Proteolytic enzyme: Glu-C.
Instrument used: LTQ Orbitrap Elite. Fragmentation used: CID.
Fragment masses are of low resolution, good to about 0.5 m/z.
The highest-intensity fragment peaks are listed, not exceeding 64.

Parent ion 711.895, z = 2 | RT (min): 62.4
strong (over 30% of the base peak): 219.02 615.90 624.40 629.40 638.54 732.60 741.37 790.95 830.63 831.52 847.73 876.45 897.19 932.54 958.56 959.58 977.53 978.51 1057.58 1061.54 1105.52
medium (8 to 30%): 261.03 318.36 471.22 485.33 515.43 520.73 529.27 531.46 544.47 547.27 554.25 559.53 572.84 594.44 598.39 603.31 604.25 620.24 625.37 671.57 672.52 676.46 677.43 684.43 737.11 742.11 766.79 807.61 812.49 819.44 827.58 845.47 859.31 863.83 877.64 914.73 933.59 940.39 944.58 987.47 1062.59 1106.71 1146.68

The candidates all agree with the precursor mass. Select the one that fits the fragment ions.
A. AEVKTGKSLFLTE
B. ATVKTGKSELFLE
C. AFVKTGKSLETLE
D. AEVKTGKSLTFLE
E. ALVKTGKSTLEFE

AFVKTGKSLETLE, listed as C.

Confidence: 99%
Ions assigned:
219.02	b2+
261.03	y2+
529.27	b5-H2O+
531.46	b10++
547.27	b5+
638.54	b12++
676.46	y12++
819.44	y7+ or b8+
876.45	y8+
877.64	y8+ M+1
932.54	b9+
933.59	b9+ M+1
977.53	y9+
978.51	y9+ M+1
1061.54	b10+
1062.59	b10+ M+1
1105.52	y10+
1106.71	y10+ M+1